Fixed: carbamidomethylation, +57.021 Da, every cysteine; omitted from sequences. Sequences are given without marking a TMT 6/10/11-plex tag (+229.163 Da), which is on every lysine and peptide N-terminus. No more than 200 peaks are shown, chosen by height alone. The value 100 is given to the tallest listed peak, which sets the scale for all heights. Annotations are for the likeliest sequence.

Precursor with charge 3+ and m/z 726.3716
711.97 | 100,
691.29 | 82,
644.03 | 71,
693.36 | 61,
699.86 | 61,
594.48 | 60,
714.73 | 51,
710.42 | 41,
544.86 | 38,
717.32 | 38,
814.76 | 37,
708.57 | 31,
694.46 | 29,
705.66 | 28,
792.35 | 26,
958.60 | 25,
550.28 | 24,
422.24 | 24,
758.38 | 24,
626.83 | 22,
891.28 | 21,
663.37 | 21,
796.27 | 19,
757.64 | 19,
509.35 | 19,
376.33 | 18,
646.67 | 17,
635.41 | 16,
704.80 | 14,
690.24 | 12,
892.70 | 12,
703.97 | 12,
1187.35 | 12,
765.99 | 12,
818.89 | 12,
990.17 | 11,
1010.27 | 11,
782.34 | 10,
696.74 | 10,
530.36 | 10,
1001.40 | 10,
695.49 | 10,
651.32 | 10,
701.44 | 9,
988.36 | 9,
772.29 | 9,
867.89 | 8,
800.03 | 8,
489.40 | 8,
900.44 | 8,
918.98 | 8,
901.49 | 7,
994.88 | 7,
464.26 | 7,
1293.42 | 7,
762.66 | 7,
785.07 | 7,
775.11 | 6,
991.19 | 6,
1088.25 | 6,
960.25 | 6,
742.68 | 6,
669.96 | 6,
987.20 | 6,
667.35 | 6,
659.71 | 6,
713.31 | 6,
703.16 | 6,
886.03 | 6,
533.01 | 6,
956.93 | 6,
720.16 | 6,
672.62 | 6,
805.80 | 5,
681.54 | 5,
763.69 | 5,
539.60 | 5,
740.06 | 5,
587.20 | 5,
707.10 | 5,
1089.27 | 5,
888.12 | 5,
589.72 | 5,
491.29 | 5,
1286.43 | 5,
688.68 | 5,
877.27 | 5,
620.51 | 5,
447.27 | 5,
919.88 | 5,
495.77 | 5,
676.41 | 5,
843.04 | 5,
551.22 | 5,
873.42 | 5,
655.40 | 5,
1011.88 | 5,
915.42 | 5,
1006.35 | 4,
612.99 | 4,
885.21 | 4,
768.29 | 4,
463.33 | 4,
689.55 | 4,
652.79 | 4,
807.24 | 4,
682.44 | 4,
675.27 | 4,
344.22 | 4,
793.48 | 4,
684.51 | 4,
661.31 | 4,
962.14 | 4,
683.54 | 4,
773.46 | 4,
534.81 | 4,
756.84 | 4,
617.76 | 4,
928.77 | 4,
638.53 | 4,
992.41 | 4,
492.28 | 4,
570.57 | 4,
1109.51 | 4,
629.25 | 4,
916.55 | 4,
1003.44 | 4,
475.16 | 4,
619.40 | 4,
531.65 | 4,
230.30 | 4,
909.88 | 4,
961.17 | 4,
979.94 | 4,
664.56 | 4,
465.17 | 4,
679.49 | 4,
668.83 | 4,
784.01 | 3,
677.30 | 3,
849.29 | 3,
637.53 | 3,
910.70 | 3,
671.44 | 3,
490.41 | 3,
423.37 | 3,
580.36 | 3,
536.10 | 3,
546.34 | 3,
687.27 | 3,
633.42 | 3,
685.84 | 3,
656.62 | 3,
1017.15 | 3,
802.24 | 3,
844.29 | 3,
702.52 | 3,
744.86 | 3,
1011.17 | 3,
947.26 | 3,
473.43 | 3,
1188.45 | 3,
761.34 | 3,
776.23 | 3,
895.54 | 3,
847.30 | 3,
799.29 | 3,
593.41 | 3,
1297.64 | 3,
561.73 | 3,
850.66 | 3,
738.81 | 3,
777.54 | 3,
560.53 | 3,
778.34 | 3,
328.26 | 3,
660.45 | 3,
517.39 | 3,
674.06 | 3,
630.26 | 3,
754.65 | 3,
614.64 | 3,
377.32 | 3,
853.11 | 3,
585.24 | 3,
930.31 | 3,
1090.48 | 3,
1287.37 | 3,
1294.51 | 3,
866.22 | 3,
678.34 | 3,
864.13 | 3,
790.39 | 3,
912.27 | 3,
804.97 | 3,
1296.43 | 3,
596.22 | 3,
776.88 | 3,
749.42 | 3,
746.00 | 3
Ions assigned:
ion	m/z
y3+	422.24
y4+	550.28
y5+	663.37
y6+	792.35
b3+	517.39
b8++	509.35
b9++	544.86
b10++	594.48
b11++	644.03
b12++	693.36
b14++	814.76
b16++	958.60
y3+ isotope	423.37
y4+ isotope	551.22
y5+ isotope	664.56
y6+ isotope	793.48
Hits:
* VGMEGGQEAVVVELQCSR [99%]
Molecular formula: C87[13C]4H154N25[15N]O31S2; Calculated mass: 2176.0819 Da; Precursor mass error: +5.1 ppm; Matched intensity: 23%; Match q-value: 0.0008; Organism: Homo sapiens; Precursor neutral mass: 2176.093 Da; Order not shown by the fragments: V1-M3, E4-E8, S17-R18

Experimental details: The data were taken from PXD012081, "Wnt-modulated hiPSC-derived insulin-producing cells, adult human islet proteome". Sampled organism(s): Homo sapiens. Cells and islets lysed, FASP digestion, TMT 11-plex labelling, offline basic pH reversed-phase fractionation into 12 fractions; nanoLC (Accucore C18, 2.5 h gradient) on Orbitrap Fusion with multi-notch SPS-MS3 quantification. The sample: run type: fraction series; material: hiPSC-derived pancreatic endocrine cells and adult pancreatic islets (mixed in TMT pool); extract: basic pH reversed-phase peptide fraction. Cleaved with trypsin. Which instrument and fragmentation? Orbitrap Fusion and CID. The fragment scans are low resolution (about ±0.5 m/z).